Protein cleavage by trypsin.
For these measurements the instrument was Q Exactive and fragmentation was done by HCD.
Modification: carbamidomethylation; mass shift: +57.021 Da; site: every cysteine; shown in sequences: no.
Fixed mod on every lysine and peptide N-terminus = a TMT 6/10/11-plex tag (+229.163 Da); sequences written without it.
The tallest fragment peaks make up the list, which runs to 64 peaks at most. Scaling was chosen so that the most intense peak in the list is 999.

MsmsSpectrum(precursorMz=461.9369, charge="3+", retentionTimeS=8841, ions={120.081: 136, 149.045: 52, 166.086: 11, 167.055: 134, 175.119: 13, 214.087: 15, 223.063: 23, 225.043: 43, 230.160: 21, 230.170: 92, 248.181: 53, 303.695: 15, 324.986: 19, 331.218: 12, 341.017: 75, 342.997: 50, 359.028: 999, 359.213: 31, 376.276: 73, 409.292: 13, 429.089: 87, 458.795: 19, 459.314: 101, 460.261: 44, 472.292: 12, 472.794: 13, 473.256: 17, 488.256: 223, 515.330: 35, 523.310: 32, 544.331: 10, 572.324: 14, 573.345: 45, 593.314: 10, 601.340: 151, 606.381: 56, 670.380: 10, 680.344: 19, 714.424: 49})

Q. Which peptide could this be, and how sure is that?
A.
1. EELLFM(+15.99)K 99%

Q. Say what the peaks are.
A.
120.08 → immonium F
230.17 → cleaved tag
331.22 → a1
359.21 → b1
376.28 → y1
459.31 → y2-CH4SO
460.26 → a2
488.26 → b2
523.31 → y2
573.35 → a3
601.34 → b3
606.38 → y3-CH4SO
670.38 → y3
714.42 → b4

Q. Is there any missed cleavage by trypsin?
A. No site was missed.

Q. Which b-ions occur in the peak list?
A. b1, b2, b3 and b4.